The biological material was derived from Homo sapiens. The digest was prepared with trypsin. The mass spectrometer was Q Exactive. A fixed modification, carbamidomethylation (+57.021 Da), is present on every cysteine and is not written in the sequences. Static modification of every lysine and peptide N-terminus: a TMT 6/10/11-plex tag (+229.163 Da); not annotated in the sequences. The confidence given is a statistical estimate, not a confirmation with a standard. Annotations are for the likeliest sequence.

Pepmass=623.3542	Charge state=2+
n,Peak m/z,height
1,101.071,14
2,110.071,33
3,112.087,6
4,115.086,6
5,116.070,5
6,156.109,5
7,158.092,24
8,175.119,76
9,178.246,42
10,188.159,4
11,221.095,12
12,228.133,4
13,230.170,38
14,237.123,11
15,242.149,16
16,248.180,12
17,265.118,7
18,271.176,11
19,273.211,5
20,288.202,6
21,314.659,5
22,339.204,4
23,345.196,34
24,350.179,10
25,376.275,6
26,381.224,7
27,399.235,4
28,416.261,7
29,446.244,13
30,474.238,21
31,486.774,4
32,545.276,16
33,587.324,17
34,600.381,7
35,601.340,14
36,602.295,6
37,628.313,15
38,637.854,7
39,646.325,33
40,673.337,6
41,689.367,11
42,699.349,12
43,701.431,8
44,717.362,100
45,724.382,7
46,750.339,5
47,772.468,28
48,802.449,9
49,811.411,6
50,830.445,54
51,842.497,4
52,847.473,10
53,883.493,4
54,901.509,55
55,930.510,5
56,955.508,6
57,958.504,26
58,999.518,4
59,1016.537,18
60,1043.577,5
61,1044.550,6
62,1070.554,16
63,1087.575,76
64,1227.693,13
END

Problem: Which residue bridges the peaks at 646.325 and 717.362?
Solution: The gap amounts to 71.037; the matching residue is alanine (A) at residue mass 71.037.

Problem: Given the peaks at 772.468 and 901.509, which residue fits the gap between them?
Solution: For a gap of 129.041, the match is glutamate (E), with residue mass 129.043.

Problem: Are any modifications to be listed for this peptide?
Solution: No, there is none to report.

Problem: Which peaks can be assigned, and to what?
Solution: [(175.119, "y1 +R"), (288.202, "y2 +L"), (416.261, "y3 +Q"), (600.381, "y5 +AL"), (701.431, "y6 +T"), (772.468, "y7 +A"), (901.509, "y8 +E"), (345.196, "b1 +D"), (474.238, "b2 +E"), (545.276, "b3 +A"), (646.325, "b4 +T"), (717.362, "b5 +A"), (830.445, "b6 +L"), (958.504, "b7 +Q"), (158.092, "y1-NH3"), (271.176, "y2-NH3"), (399.235, "y3-NH3"), (883.493, "y8-H2O"), (628.313, "b4-H2O"), (699.349, "b5-H2O"), (446.244, "a2"), (689.367, "a5"), (802.449, "a6"), (930.510, "a7"), (242.149, "int(LQ)"), (101.071, "immonium Q"), (112.087, "immonium R-NH3"), (230.170, "whole tag")]

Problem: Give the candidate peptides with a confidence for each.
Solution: DEATALQLR, secure, 99%

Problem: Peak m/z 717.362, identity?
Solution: mz=717.362; ion=b5; description=the first 5 residues (DEATA), charge 1+

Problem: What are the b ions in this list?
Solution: b1, b2, b3, b4, b5, b6 and b7.

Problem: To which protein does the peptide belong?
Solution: Plectin (PLEC, Q15149), residues 4041 to 4049.

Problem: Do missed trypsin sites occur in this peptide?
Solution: Zero.